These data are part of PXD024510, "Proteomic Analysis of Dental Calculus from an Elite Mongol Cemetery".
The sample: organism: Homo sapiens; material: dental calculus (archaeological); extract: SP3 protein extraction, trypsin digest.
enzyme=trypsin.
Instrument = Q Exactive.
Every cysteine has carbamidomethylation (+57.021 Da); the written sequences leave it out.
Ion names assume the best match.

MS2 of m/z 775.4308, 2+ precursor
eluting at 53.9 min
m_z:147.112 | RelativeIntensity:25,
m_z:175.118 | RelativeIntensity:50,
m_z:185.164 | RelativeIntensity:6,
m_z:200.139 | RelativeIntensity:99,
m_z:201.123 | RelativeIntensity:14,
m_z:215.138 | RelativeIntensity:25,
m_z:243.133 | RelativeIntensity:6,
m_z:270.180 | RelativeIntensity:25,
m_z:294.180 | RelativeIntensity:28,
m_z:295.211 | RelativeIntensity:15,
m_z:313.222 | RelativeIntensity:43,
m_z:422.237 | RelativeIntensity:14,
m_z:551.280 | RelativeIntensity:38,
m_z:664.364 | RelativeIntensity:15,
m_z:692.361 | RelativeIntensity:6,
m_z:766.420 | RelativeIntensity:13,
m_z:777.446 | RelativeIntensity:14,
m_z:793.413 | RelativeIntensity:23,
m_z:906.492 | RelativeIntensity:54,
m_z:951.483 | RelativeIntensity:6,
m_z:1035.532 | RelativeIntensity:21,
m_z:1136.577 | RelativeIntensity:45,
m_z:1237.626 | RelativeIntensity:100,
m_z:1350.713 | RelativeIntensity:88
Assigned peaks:
  147.112 y1
  200.139 b2
  215.138 internal LT
  243.133 internal EL
  294.180 y2
  295.211 b3-H2O
  313.222 b3
  422.237 y3
  551.280 y4
  664.364 y5
  766.420 precursor-H2O 2+
  777.446 y6
  906.492 y7
  1035.532 y8
  1136.577 y9
  1237.626 y10
  1350.713 y11
Top candidate: AKLTTEELIEQFK (firm)
Mods: none
Elemental formula: C70H116N16O23
Bonds covered: 11 of 12
Stretches of unproven order: A1-K2